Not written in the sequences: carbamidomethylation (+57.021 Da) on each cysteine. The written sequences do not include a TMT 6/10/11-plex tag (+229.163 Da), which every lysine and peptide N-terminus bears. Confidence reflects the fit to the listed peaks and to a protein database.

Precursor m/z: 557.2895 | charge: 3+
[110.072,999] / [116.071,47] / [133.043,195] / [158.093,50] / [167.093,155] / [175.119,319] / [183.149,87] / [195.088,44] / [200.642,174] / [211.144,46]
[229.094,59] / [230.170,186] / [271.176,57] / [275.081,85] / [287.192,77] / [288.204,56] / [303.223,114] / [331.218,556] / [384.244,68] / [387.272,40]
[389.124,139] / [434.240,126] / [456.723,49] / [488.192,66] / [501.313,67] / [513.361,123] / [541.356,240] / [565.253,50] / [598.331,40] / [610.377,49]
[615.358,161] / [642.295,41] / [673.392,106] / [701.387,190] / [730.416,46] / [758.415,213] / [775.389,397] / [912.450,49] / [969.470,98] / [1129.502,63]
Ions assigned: 110.07 imm(H), 331.22 b1, 775.39 y6, 175.12 y1, 541.36 b3, 758.42 b5, 133.04 imm(C(cam)), 701.39 b4, 230.17 tag ion, 615.36 y5, 167.09 int GH-CO, 389.12 int CNN, 513.36 a3, 303.22 a1, 673.39 a4, 969.47 y8, 183.15 int PL-CO, 275.08 int CN, 501.31 y4, 488.19 int CNNV, 1129.50 y9, 229.09 int NN, 271.18 y2-NH3, 288.20 y2, 565.25 y9^2, 158.09 y1-NH3, 912.45 y7, 456.72 y7^2, 730.42 a5, 211.14 int PL, 195.09 int GH, 642.30 b9^2, 598.33 y5-NH3, 387.27 y3
Sequences that fit:
1) TPLCGHCNNVIR: 99%
PTMs: only the fixed ones
Elemental formula: C66[13C]4H117N22[15N]O20S2
Share of listed intensity explained: 91%
Cleavages seen: 10 of 11
Taxon: Mus musculus
Precursor neutral mass: 1668.847 Da
Order not fixed by the main ion series: P2-L3

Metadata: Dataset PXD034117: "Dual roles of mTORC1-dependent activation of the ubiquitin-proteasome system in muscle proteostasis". Sample source (organism): Mus musculus. Sample details: material: skeletal muscle. The proteins were cleaved with trypsin. MS used: Q Exactive HF.